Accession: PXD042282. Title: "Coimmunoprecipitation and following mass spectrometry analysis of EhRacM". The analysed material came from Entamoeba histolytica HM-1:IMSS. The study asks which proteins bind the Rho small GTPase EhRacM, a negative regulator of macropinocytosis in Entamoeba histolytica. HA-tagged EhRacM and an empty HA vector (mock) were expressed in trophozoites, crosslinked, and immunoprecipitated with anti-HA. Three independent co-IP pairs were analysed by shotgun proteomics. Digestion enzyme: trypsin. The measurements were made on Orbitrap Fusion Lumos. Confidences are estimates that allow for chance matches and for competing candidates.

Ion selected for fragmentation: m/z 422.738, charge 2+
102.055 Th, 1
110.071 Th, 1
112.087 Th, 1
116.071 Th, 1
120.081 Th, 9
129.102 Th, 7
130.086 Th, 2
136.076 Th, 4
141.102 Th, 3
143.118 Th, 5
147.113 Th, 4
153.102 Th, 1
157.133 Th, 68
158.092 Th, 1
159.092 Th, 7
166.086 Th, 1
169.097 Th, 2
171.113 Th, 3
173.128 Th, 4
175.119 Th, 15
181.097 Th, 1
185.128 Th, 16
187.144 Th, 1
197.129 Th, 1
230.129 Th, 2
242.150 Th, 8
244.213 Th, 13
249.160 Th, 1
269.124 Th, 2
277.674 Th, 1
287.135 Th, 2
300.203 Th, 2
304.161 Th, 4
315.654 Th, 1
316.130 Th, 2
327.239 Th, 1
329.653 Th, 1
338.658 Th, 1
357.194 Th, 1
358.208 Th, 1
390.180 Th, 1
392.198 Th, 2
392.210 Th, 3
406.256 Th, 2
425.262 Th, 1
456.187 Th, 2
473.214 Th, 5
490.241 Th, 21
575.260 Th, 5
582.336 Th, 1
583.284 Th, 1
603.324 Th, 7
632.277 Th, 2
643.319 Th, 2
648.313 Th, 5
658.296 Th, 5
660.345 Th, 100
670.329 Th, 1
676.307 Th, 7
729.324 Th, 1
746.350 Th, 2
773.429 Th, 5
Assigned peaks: 102.055 imm E, 112.087 imm R-NH3, 143.118 internal LG-CO, 157.133 a2, 158.092 y1-NH3, 159.092 imm W, 171.113 internal LG, 175.119 y1, 185.128 b2, 242.150 b3, 287.135 y2-NH3, 304.161 y2, 316.130 internal WE, 357.194 internal GLW, 473.214 y3-NH3, 490.241 y3, 603.324 y4, 643.319 y5-NH3, 660.345 y5, 773.429 y6
Top hit: ALGLWER
Chance of being right: 99%
PTMs: none
Calculated monoisotopic mass: 843.4603 Da
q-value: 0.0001
Protein's organism: Entamoeba histolytica
Order not shown by the fragments: none